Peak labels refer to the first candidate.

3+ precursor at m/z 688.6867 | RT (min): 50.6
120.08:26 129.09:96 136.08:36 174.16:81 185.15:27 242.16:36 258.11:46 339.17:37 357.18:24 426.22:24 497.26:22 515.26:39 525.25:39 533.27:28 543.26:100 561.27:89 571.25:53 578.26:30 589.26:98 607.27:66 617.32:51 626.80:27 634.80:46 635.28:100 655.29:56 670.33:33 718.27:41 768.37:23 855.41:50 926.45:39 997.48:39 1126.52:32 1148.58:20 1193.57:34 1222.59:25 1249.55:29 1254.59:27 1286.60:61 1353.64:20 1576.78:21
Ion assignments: b2 at 258.11, b3-H2O at 339.17, b3 at 357.18, y3 at 426.22, y6 at 655.29, y7 at 768.37, y8 at 855.41, y9 at 926.45, y10 at 997.48, y11 at 1126.52, y12 at 1254.59, y13 at 1353.64, y15-H2O at 1576.78
Sequence: EQVIQIVQEAASIGGDHNR (near certain, 99%)
PTMs: none
Matched intensity: 25%
Stretches of unproven order: E1-Q2, I4-I6, G14-D16, H17-R19

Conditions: For digestion, trypsin was used.